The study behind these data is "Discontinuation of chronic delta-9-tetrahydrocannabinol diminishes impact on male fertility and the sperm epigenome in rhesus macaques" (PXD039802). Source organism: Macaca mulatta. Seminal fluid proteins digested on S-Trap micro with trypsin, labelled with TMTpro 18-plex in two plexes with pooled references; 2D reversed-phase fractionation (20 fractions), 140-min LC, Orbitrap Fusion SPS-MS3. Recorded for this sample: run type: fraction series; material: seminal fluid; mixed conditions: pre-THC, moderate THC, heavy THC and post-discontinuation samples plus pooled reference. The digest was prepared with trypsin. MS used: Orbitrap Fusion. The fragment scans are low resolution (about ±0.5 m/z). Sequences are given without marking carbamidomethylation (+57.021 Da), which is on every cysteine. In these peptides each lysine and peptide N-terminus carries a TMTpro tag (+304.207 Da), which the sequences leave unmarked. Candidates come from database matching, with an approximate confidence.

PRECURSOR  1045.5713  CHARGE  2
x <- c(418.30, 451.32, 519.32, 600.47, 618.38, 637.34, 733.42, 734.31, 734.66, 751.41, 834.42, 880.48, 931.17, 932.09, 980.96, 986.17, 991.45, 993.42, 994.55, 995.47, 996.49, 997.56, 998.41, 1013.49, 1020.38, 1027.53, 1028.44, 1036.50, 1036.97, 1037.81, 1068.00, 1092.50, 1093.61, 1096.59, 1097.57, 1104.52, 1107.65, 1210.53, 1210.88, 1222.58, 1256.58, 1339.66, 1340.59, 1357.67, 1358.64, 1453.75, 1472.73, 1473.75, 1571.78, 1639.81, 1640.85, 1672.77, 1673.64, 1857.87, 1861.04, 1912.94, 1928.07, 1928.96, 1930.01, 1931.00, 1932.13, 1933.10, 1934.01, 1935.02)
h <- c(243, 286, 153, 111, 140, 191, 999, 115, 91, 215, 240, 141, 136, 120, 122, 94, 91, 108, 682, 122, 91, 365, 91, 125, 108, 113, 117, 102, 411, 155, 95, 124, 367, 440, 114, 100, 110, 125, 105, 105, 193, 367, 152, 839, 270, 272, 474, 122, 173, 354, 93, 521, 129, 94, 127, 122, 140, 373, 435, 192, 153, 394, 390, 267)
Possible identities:
  LTVDTYVNENGEK 0.99
Molecular formula: C79[13C]14H150N18[15N]4O31
Intensity explained: 66%
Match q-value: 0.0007
Specificity: one end was not made by the enzyme
Order taken from the database: G11-E12
Peaks accounted for:
m/z 418.30: b1+
m/z 451.32: y1+
m/z 519.32: b2+
m/z 600.47: b3-H2O+
m/z 618.38: b3+
m/z 637.34: y3+
m/z 733.42: b4+
m/z 734.31: b4+ isotope
m/z 751.41: y4+
m/z 834.42: b5+
m/z 880.48: y5+
m/z 994.55: y6+
m/z 995.47: y6+ isotope
m/z 997.56: b6+
m/z 998.41: b6+ isotope
m/z 1036.97: p-H2O++
m/z 1093.61: y7+
m/z 1096.59: b7+
m/z 1097.57: b7+ isotope
m/z 1210.53: b8+
m/z 1256.58: y8+
m/z 1339.66: b9+
m/z 1340.59: b9+ isotope
m/z 1357.67: y9+
m/z 1358.64: y9+ isotope
m/z 1453.75: b10+
m/z 1472.73: y10+
m/z 1473.75: y10+ isotope
m/z 1571.78: y11+
m/z 1639.81: b12+
m/z 1640.85: b12+ isotope
m/z 1672.77: y12+
m/z 1673.64: y12+ isotope